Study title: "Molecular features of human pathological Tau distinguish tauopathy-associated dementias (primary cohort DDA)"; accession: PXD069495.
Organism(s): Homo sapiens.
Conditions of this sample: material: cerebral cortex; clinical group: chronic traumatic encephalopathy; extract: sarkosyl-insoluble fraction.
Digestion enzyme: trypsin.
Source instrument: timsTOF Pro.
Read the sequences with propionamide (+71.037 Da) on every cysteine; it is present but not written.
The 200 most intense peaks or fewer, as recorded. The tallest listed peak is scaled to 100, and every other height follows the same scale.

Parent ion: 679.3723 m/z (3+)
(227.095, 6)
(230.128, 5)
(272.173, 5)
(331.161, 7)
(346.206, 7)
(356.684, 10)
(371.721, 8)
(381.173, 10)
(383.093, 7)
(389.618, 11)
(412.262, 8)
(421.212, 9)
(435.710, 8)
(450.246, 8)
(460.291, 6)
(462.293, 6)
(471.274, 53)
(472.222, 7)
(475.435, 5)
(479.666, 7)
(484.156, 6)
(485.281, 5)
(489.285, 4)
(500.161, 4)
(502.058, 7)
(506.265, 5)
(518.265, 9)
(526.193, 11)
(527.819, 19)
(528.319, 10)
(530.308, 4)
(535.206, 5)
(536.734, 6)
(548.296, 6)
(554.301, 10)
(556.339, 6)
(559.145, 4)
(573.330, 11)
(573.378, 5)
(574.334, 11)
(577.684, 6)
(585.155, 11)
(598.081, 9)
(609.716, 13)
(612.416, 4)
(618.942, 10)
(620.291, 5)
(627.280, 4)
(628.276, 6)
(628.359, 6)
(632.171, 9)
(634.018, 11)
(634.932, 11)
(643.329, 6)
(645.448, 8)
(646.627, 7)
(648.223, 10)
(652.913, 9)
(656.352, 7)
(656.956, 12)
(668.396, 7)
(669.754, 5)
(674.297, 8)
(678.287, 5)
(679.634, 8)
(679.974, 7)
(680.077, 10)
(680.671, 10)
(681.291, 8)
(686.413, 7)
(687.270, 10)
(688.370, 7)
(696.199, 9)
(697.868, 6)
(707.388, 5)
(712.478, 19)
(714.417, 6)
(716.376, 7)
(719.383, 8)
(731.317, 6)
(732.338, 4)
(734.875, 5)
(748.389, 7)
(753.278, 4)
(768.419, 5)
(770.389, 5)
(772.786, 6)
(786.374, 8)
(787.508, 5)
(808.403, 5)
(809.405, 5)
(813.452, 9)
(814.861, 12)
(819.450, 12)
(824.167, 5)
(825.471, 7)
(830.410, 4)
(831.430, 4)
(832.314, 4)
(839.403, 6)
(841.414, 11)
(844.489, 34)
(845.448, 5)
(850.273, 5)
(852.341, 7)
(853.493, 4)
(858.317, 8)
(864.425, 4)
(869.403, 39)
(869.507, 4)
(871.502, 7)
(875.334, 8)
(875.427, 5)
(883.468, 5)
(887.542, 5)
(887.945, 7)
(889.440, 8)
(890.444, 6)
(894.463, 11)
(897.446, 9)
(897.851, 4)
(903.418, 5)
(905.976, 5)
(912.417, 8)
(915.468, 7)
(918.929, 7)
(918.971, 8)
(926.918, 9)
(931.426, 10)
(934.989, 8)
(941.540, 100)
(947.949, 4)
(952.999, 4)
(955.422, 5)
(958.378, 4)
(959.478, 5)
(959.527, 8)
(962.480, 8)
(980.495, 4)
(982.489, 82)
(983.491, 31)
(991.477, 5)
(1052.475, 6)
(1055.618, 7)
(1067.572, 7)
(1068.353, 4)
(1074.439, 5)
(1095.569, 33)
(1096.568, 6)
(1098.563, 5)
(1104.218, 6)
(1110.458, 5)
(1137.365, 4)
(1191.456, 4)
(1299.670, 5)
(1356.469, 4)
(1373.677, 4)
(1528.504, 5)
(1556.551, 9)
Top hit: ERPEDLELLPGDVLVVSR (confidence 0.90)
Precursor error: +0.0 ppm
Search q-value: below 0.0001
Protein: Phosphatidylinositol 3-kinase regulatory subunit beta (PIK3R2, O00459)
Location: 18-35
Observed mass: 2035.095 Da
Peaks accounted for: y9 = 941.540, b8 = 982.489, y9(2+) = 471.274, b7 = 869.403, y8 = 844.489, b9 = 1095.569, b8 13C = 983.491, y10(2+) = 527.819, a7 = 841.414, y10(2+) 13C = 528.319, a9 = 1067.572, y4 = 460.291, b9(2+) = 548.296, b9 13C = 1096.568, y5-NH3 = 556.339, y5 = 573.378, b5 = 627.280